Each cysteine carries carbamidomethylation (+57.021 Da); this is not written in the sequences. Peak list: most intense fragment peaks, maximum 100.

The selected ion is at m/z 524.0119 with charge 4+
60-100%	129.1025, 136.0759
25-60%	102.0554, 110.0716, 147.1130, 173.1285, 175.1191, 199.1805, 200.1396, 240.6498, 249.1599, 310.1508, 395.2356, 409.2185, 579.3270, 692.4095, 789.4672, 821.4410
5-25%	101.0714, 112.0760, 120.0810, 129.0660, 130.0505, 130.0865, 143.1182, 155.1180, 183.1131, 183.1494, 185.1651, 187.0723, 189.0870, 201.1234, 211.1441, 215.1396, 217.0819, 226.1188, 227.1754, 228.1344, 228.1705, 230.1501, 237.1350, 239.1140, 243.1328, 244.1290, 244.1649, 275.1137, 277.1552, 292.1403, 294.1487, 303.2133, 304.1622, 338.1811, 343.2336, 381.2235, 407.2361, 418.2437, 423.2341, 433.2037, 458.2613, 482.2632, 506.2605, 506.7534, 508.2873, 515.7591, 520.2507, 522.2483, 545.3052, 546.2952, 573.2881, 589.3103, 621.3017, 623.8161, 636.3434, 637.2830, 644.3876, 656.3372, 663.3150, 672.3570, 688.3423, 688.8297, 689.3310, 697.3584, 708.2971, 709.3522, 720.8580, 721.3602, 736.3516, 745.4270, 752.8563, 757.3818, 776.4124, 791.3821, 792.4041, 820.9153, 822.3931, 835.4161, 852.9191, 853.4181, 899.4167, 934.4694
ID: ATHVVQSEVDKYVDDIM(ox)K
How sure: near certain, 99%
Modifications: oxidation on M17
Elemental formula: C90H145N23O32S
Calculated mass: 2092.0147 Da
Mass error: +1.8 ppm
Bond coverage: 11 of 17
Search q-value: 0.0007
Protein match: ELMO domain-containing protein 2 (ELMOD2, Q8IZ81)
Protein positions: 62-79
Organism: Homo sapiens
Assignments: y1 147.1130; y2 294.1487; y3 407.2361; y5 637.2830; y6 736.3516; y7 899.4167; y10^2 621.3017; b3 310.1508; b4 409.2185; b5 508.2873; b6 636.3434; y1-H2O 129.1025; y1-NH3 130.0865; y2-CH4SO 230.1501; y3-CH4SO 343.2336; y4-CH4SO 458.2613; y5-CH4SO 573.2881; y6-CH4SO 672.3570; y7-CH4SO 835.4161; y10-CH4SO^2 589.3103; b3-H2O 292.1403; b9-NH3 934.4694; a4 381.2235; THV internal 338.1811; VDKY internal 506.2605; Imm-Q 101.0714; Imm-E 102.0554; Imm-H 110.0716; Imm-Y 136.0759

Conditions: Organism of origin: Homo sapiens. VCaP cells lysed in 5% SDS, trypsin digestion (S-trap), high-pH reverse phase fractionation into 6 fractions, 2 h nanoLC-MS/MS on Q Exactive Plus, label-free quantification with MaxQuant. Conditions of this sample: strain: VCaP; material: prostate cancer cell line. Proteins were cut into peptides with trypsin. Instrument and fragmentation method: Q Exactive Plus, HCD.